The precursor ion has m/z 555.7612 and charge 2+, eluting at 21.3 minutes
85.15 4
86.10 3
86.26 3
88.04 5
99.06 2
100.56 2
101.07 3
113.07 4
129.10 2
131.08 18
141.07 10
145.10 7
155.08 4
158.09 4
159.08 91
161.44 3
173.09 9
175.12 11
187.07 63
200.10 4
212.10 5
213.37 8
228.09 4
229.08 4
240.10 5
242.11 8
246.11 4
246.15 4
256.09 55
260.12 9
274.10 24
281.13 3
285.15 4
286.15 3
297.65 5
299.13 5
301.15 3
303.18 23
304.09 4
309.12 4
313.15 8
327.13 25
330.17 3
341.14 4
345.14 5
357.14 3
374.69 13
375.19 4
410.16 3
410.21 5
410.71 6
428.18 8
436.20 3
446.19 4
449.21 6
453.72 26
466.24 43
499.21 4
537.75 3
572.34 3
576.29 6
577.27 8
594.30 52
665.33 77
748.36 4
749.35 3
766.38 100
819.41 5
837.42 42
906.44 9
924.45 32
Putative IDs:
* DASATAQYGAR - 99%
Modifications: none; Share of listed intensity explained: 85%; Measured neutral mass: 1109.508 Da; Residues the ladder does not order: D1-A2
Peak identities: 88.04 -> a1, 101.07 -> imm. Q, 145.10 -> internal AT-CO, 155.08 -> internal AT-H2O, 158.09 -> y1-NH3, 159.08 -> a2, 173.09 -> internal AT, 175.12 -> y1, 187.07 -> b2, 200.10 -> internal AQ, 242.11 -> internal SAT-H2O, 246.11 -> a3, 246.15 -> y2, 256.09 -> b3-H2O, 260.12 -> internal SAT, 274.10 -> b3, 286.15 -> y3-NH3, 297.65 -> y5²⁺, 301.15 -> internal TAQ, 303.18 -> y3, 327.13 -> b4-H2O, 345.14 -> b4, 374.69 -> y7-H2O²⁺, 410.21 -> y8-H2O²⁺, 428.18 -> b5-H2O, 446.19 -> b5, 449.21 -> y4-NH3, 453.72 -> y9-H2O²⁺, 466.24 -> y4, 499.21 -> b6-H2O, 577.27 -> y5-NH3, 594.30 -> y5, 665.33 -> y6, 748.36 -> y7-H2O, 749.35 -> y7-NH3, 766.38 -> y7, 819.41 -> y8-H2O, 837.42 -> y8, 906.44 -> y9-H2O, 924.45 -> y9

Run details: organism=Maribacter sp. MAR_2009_72. Conditions of this sample: strain: MAR_2009_72 (DSM 29384); material: cells; medium: HaHa_100V with 0.3 g/L casamino acids; treatment: galactose; dose: 2 g/L; time: harvest at OD600 0.25. The proteins were cleaved with trypsin. Fragmentation was carried out by HCD, with Q Exactive HF as the instrument.